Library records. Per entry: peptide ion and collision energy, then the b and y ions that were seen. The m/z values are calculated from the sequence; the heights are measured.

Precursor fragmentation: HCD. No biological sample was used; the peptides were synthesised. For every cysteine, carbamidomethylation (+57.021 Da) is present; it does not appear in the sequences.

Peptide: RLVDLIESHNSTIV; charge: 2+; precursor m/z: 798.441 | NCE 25
Peak: 369.261 / 3 "b3",
Peak: 484.288 / 16 "b4",
Peak: 532.298 / 13 "b9++",
Peak: 533.293 / 3 "y5",
Peak: 589.320 / 38 "b10++",
Peak: 597.372 / 2 "b5",
Peak: 632.836 / 40 "b11++",
Peak: 670.352 / 4 "y6",
Peak: 683.360 / 73 "b12++",
Peak: 710.456 / 10 "b6",
Peak: 739.902 / 100 "b13++",
Peak: 757.384 / 10 "y7",
Peak: 839.499 / 17 "b7",
Peak: 886.427 / 8 "y8",
Peak: 926.531 / 8 "b8",
Peak: 999.511 / 2 "y9",
Peak: 1063.589 / 12 "b9",
Peak: 1112.595 / 5 "y10"

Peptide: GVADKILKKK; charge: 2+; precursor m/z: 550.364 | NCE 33
Peak: 147.113 / 100 "y1",
Peak: 157.097 / 79 "b2",
Peak: 228.134 / 25 "b3",
Peak: 275.208 / 54 "y2",
Peak: 343.161 / 22 "b4",
Peak: 379.287 / 18 "y6++",
Peak: 403.303 / 26 "y3",
Peak: 436.800 / 17 "y7++",
Peak: 471.256 / 23 "b5",
Peak: 472.319 / 81 "y8++",
Peak: 477.311 / 37 "b9++",
Peak: 516.387 / 36 "y4",
Peak: 521.853 / 10 "y9++",
Peak: 584.340 / 74 "b6",
Peak: 629.471 / 40 "y5",
Peak: 697.424 / 46 "b7",
Peak: 757.566 / 39 "y6",
Peak: 825.519 / 14 "b8",
Peak: 872.593 / 46 "y7",
Peak: 943.630 / 96 "y8",
Peak: 953.614 / 13 "b9"

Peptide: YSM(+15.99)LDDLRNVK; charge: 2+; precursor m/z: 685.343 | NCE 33
Peak: 147.113 / 93 "y1",
Peak: 246.181 / 16 "y2",
Peak: 251.103 / 31 "b2",
Peak: 315.208 / 7 "y5++",
Peak: 360.224 / 7 "y3",
Peak: 398.138 / 29 "b3",
Peak: 486.777 / 9 "y8++",
Peak: 516.325 / 18 "y4",
Peak: 560.295 / 51 "y9++",
Peak: 562.756 / 7 "b9++",
Peak: 603.811 / 67 "y10++",
Peak: 629.409 / 71 "y5",
Peak: 744.436 / 56 "y6",
Peak: 859.463 / 100 "y7",
Peak: 972.547 / 87 "y8",
Peak: 1119.583 / 18 "y9",
Peak: 1124.504 / 13 "b9",
Peak: 1206.615 / 11 "y10",
Peak: 1223.573 / 11 "b10"